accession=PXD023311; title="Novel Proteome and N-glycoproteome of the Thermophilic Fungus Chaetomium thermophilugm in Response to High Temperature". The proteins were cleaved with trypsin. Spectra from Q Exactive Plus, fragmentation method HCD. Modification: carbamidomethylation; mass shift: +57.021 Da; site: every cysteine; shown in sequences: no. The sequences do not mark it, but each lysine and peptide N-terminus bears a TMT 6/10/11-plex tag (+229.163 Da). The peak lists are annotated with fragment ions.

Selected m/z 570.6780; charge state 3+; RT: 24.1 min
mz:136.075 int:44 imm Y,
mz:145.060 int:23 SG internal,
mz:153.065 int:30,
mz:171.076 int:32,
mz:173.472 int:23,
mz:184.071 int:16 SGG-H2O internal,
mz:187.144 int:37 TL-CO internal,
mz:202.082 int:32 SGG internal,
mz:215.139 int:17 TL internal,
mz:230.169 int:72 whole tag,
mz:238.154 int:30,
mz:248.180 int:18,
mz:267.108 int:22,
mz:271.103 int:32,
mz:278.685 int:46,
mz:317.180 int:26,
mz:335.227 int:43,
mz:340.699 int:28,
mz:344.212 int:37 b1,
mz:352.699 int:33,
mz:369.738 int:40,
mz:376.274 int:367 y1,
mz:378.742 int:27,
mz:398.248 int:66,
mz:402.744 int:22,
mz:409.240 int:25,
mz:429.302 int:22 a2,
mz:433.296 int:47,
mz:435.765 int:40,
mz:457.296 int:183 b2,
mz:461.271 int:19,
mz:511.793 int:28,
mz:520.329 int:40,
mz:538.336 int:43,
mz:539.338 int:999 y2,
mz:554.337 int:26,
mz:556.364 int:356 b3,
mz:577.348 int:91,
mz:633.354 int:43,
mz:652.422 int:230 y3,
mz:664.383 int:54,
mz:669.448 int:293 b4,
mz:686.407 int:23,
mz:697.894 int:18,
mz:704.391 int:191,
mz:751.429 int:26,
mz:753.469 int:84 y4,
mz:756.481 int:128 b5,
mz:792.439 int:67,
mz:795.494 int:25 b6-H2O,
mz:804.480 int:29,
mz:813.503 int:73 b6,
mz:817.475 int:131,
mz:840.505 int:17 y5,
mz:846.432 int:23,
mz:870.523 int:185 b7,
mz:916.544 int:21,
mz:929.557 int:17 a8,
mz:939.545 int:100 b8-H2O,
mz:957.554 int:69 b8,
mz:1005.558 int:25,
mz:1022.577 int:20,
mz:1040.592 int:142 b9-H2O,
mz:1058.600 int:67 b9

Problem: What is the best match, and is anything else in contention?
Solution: NIVLSGGSTLYK (confidence 99%)
Likely co-fragmented peptide: GQFAALVGASGSGK [z=3] - 433.296 -> y2, 520.329 -> y3, 577.348 -> y4, 633.354 -> b4, 664.383 -> y5, 704.391 -> b5, 792.439 -> y7, 817.475 -> b6, 916.544 -> b7